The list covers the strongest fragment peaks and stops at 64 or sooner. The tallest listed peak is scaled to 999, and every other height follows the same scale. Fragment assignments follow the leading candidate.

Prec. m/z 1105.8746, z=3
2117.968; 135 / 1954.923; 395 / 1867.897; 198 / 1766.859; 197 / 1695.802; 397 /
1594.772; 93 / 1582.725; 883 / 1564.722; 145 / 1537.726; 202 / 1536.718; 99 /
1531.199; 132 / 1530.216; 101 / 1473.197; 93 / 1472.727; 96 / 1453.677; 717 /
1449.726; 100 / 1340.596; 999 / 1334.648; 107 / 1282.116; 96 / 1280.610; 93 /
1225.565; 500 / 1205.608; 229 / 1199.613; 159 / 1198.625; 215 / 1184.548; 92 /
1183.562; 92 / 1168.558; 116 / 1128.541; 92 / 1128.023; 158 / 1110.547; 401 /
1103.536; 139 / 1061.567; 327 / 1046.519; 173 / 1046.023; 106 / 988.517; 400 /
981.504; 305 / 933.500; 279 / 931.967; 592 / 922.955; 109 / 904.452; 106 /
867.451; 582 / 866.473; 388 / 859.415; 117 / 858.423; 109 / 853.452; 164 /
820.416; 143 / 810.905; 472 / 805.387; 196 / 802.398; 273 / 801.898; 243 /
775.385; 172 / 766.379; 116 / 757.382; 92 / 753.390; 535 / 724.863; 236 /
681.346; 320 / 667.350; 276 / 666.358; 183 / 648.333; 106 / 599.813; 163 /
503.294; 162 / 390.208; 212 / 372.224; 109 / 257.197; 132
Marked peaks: 390.208: y3 | 503.294: y4 | 666.358: y5 | 753.390: y6 | 866.473: y7 | 981.504: y8 | 1110.547: y9 | 1225.565: y10 | 1340.596: y11 | 1453.677: y12 | 1582.725: y13 | 1695.802: y14 | 1766.859: y15 | 1867.897: y16 | 1954.923: y17 | 2117.968: y18 | 1128.023: y19(2+) | 1334.648: y23(2+) | 1530.216: y26(2+) | 257.197: b2 | 372.224: b3 | 648.333: b5 | 820.416: b7 | 933.500: b8 | 1061.567: b9 | 1198.625: b10 | 599.813: b10(2+) | 681.346: b11(2+) | 724.863: b12(2+) | 775.385: b13(2+) | 810.905: b14(2+) | 867.451: b15(2+) | 931.967: b16(2+) | 988.517: b17(2+) | 1046.023: b18(2+) | 1103.536: b19(2+) | 1282.116: b22(2+) | 1564.722: y13-H2O | 1183.562: y20-NH3(2+) | 802.398: b7-H2O | 766.379: b13-H2O(2+) | 801.898: b14-H2O(2+) | 922.955: b16-H2O(2+) | 1046.519: b18(2+) M+1
Call: KKDFETAIQHYSTAIEIDDEDISYLTNR
Match confidence: 0.99
Mods: none; Calculated mass: 3314.5943 Da; Precursor error: +2.3 ppm; Backbone bonds with an ion: 22 of 27; Residues whose order the peaks leave open: F4-E5, T6-A7, T26-R28

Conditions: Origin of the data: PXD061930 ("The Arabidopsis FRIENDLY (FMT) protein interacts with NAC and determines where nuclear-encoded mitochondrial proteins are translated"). The sample analysed here came from Arabidopsis thaliana. The study asks which proteins are near the Arabidopsis FRIENDLY (FMT) protein during translation, using TurboID proximity labelling. Seedlings expressing Turbo-FMT or the Turbo-YFP control were labelled with biotin, with or without prior cycloheximide to block translation. Biotinylated proteins were purified and identified by LC-MS/MS. The sample: material: seedlings; time: 8 days growth, 6 h biotin labelling; medium: liquid medium; extract: streptavidin-purified biotinylated proteins, on-bead trypsin digest. Protein cleavage by trypsin. Analysis was carried out on Q Exactive Plus.